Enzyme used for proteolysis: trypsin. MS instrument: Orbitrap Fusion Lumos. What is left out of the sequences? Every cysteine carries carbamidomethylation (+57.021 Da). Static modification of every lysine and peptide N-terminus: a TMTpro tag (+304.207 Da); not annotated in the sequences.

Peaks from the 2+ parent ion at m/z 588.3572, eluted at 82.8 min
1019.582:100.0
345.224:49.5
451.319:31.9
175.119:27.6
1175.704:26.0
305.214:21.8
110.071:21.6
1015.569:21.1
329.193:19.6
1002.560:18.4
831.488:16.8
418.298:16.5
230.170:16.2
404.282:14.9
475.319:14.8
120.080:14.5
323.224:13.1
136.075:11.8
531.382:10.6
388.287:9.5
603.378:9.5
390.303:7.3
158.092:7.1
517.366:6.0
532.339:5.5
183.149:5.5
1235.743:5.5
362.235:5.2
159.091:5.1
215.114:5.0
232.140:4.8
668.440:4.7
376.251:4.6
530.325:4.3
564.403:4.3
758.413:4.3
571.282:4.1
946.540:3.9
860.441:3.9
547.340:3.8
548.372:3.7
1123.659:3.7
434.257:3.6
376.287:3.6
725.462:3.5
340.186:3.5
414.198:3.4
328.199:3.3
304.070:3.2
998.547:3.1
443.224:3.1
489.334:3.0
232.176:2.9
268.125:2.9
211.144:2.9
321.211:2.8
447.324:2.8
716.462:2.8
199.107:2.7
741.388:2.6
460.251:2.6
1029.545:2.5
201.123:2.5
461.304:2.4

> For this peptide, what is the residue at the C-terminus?
R, arginine.

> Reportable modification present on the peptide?
No, none.

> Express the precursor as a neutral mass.
By the relation M = (m/z − 1.00728) × 2, M is 1174.700 Da.

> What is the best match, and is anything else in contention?
LNALDLGR
Estimated probability: 99%

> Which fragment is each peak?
[(158.092, "y1-NH3"), (175.119, "y1"), (215.114, "y2-NH3"), (232.140, "y2"), (305.214, "intact tag"), (328.199, "y3-NH3"), (345.224, "y3"), (390.303, "a1"), (414.198, "internal NALD"), (418.298, "b1"), (443.224, "y4-NH3"), (460.251, "y4"), (532.339, "b2"), (603.378, "b3"), (716.462, "b4"), (741.388, "y7-NH3"), (758.413, "y7"), (831.488, "b5"), (1175.704, "prec")]

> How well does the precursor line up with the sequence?
The m/z should be 588.3570 in theory, so the error is +0.3 ppm.